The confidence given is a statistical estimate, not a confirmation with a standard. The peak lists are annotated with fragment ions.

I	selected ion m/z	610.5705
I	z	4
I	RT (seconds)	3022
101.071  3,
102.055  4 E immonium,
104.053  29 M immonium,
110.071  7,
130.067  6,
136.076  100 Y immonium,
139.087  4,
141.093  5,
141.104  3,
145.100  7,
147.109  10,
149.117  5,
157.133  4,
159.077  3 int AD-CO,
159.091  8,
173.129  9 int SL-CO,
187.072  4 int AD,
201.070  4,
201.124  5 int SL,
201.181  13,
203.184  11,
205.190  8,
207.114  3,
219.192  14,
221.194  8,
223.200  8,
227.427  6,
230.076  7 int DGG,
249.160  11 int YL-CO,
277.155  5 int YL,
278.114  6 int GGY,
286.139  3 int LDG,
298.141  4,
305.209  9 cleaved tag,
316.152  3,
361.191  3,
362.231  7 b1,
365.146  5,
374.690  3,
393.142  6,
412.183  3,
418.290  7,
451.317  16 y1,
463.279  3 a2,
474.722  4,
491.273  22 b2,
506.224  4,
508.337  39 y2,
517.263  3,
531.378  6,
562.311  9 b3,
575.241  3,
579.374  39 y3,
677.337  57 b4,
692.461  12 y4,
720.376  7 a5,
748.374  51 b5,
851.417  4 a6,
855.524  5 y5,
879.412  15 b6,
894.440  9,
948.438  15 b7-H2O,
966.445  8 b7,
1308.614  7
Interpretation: (itraq8)-GEADAMSLDGGYLYIAGK(itraq8)
Probability: 0.99
Also possible: none close
Mods: an iTRAQ 8-plex tag on the N-terminus and an iTRAQ 8-plex tag on K18 | Elemental formula: C94[13C]14H171N25[15N]2O34S | Error: -3.4 ppm | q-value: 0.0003 | Measured neutral mass: 2438.253 Da | Order not fixed by the main ion series: L8-L13

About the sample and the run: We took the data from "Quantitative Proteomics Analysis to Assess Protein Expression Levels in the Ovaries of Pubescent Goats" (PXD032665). The origin of the sample is Capra hircus. Sample conditions: strain: Anhui white goat; material: ovary; itraq mix: prepubertal and pubertal ovaries. The digesting enzyme was trypsin. Instrument of acquisition: Q Exactive HF.